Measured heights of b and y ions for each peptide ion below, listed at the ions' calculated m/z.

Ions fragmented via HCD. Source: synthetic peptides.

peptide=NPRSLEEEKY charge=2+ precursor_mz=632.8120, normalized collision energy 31
{182.081, 12} [y1]
{310.176, 33} [y2]
{349.185, 2} [b6(2+)]
{439.219, 9} [y3]
{542.275, 5} [b9(2+)]
{697.363, 26} [b6]
{826.405, 83} [b7]
{955.448, 100} [b8]
{1083.543, 11} [b9]

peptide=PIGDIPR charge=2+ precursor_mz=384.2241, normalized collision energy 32
{175.119, 15} [y1]
{211.144, 10} [b2]
{272.172, 14} [y2]
{383.193, 4} [b4]
{385.256, 61} [y3]
{500.283, 5} [y4]
{557.304, 100} [y5]
{670.388, 58} [y6]

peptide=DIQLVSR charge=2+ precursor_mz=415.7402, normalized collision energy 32
{175.119, 41} [y1]
{229.118, 20} [b2]
{262.151, 33} [y2]
{357.177, 10} [b3]
{361.219, 46} [y3]
{474.303, 68} [y4]
{602.362, 100} [y5]
{656.361, 3} [b6]

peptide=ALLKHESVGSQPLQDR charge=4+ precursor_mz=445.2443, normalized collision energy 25
{175.119, 10} [y1]
{185.128, 8} [b2]
{209.606, 1} [y3(2+)]
{290.146, 10} [y2]
{298.213, 2} [b3]
{314.674, 46} [y5(2+)]
{384.212, 2} [b11(3+)]
{390.224, 2} [b7(2+)]
{418.204, 100} [y3]
{439.758, 3} [b8(2+)]
{468.269, 10} [b9(2+)]
{511.785, 28} [b10(2+)]
{531.289, 21} [y4]
{575.814, 75} [b11(2+)]
{624.341, 2} [b12(2+)]
{628.341, 49} [y5]
{692.409, 1} [b6]
{779.441, 2} [b7]
{878.509, 3} [b8]
{935.531, 1} [b9]
{1022.563, 2} [b10]

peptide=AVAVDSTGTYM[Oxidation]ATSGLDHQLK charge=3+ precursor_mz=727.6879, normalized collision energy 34
{147.113, 4} [y1]
{171.113, 100} [b2]
{242.150, 62} [b3]
{260.197, 5} [y2]
{388.255, 3} [y3]
{525.314, 27} [y4]
{608.803, 3} [y11(2+)]
{640.341, 13} [y5]
{690.335, 9} [y12(2+)]
{753.425, 4} [y6]
{769.369, 10} [y14(2+)]
{810.447, 17} [y7]
{819.893, 5} [y15(2+)]
{863.409, 8} [y16(2+)]
{897.479, 29} [y8]
{920.923, 10} [y17(2+)]
{998.527, 37} [y9]
{1005.975, 4} [y19(2+)]
{1069.564, 38} [y10]
{1216.599, 15} [y11]
{1379.662, 12} [y12]
{1537.732, 3} [y14]

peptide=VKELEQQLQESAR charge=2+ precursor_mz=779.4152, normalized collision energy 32
{175.119, 13} [y1]
{228.171, 42} [b2]
{246.156, 8} [y2]
{333.188, 26} [y3]
{357.213, 40} [b3]
{462.231, 23} [y4]
{470.297, 10} [b4]
{590.289, 37} [y5]
{599.340, 12} [b5]
{601.312, 2} [y10(2+)]
{692.359, 1} [b12(2+)]
{703.373, 45} [y6]
{727.398, 7} [b6]
{729.881, 65} [y12(2+)]
{831.432, 48} [y7]
{855.457, 5} [b7]
{959.490, 74} [y8]
{968.541, 6} [b8]
{1088.533, 84} [y9]
{1096.600, 3} [b9]
{1201.617, 79} [y10]
{1225.642, 2} [b10]
{1312.674, 17} [b11]
{1330.660, 100} [y11]

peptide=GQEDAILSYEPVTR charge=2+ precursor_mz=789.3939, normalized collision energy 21
{175.119, 3} [y1]
{186.087, 11} [b2]
{276.167, 3} [y2]
{315.130, 7} [b3]
{430.157, 7} [b4]
{472.288, 41} [y4]
{501.194, 21} [b5]
{601.330, 28} [y5]
{614.278, 50} [b6]
{696.854, 4} [y12(2+)]
{727.362, 33} [b7]
{764.394, 39} [y6]
{814.394, 15} [b8]
{851.426, 91} [y7]
{964.510, 100} [y8]
{977.457, 6} [b9]
{1077.594, 25} [y9]
{1106.500, 12} [b10]
{1148.631, 7} [y10]
{1263.658, 8} [y11]
{1392.701, 6} [y12]

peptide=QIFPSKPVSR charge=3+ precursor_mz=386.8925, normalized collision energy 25
{175.119, 4} [y1]
{229.640, 34} [y4(2+)]
{242.150, 4} [b2]
{262.151, 6} [y2]
{293.687, 3} [y5(2+)]
{337.203, 6} [y6(2+)]
{361.219, 9} [y3]
{385.730, 100} [y7(2+)]
{389.218, 1} [b3]
{458.272, 88} [y4]
{459.264, 55} [y8(2+)]
{515.806, 2} [y9(2+)]
{586.367, 5} [y5]
{673.399, 12} [y6]
{770.452, 7} [y7]

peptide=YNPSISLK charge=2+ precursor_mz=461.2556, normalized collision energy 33
{147.113, 19} [y1]
{260.197, 9} [y2]
{278.114, 22} [b2]
{322.703, 26} [y6(2+)]
{347.229, 27} [y3]
{460.313, 11} [y4]
{547.345, 22} [y5]
{644.398, 100} [y6]
{758.441, 8} [y7]

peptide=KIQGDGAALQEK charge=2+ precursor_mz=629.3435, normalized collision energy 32
{147.113, 30} [y1]
{242.186, 29} [b2]
{276.155, 32} [y2]
{370.245, 20} [b3]
{371.198, 7} [b8(2+)]
{404.214, 30} [y3]
{427.266, 5} [b4]
{427.740, 4} [b9(2+)]
{508.754, 7} [y10(2+)]
{517.298, 32} [y4]
{542.293, 45} [b5]
{556.291, 4} [b11(2+)]
{565.296, 5} [y11(2+)]
{588.335, 27} [y5]
{599.315, 4} [b6]
{659.372, 14} [y6]
{670.352, 11} [b7]
{716.394, 93} [y7]
{741.389, 46} [b8]
{831.421, 37} [y8]
{854.473, 36} [b9]
{888.442, 100} [y9]
{982.532, 20} [b10]
{1016.501, 66} [y10]
{1111.574, 14} [b11]
{1129.585, 46} [y11]